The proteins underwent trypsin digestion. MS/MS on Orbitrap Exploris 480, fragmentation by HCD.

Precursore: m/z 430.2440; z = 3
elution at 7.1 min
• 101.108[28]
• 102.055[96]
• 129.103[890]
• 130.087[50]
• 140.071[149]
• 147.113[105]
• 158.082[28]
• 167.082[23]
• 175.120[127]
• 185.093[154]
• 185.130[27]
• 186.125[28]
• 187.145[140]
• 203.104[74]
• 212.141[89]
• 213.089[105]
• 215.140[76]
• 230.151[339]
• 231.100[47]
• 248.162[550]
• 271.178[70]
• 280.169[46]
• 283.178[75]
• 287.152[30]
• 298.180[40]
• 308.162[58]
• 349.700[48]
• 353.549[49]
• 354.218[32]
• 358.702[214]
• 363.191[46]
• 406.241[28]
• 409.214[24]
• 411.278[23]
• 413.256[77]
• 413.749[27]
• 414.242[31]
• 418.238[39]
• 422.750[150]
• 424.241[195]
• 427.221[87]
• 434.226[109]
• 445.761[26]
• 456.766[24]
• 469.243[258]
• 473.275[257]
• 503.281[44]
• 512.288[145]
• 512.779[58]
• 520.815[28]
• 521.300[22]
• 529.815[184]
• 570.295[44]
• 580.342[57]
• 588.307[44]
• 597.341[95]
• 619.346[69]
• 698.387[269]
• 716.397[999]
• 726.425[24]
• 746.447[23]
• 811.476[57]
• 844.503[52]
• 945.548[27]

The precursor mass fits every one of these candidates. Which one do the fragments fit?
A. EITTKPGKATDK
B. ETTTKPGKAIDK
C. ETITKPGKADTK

Answer: C
Ion matches (b and y): 11 for A, 4 for B and 14 for C.

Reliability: firm, 99%
Peak labels: {"101.11": "imm. K", "102.06": "a1", "129.10": "y1-H2O", "130.09": "y1-NH3", "147.11": "y1", "186.13": "internal GK", "187.15": "internal TI-CO", "203.10": "a2", "213.09": "b2-H2O", "215.14": "internal TI", "230.15": "y2-H2O", "231.10": "b2", "248.16": "y2", "283.18": "internal KPG", "349.70": "y7-H2O²⁺", "353.55": "y10³⁺", "354.22": "internal PGKA", "358.70": "y7²⁺", "363.19": "y3", "413.75": "y8-H2O²⁺", "414.24": "y8-NH3²⁺", "422.75": "y8²⁺", "424.24": "p-H2O³⁺", "427.22": "b4-H2O", "434.23": "y4", "469.24": "internal PGKAD", "473.28": "y9²⁺", "512.29": "b10-H2O²⁺", "512.78": "b10-NH3²⁺", "520.82": "y10-H2O²⁺", "521.30": "y10-NH3²⁺", "529.82": "y10²⁺", "570.30": "internal PGKADT", "580.34": "y11²⁺", "619.35": "y6", "698.39": "y7-H2O", "716.40": "y7", "844.50": "y8", "945.55": "y9"}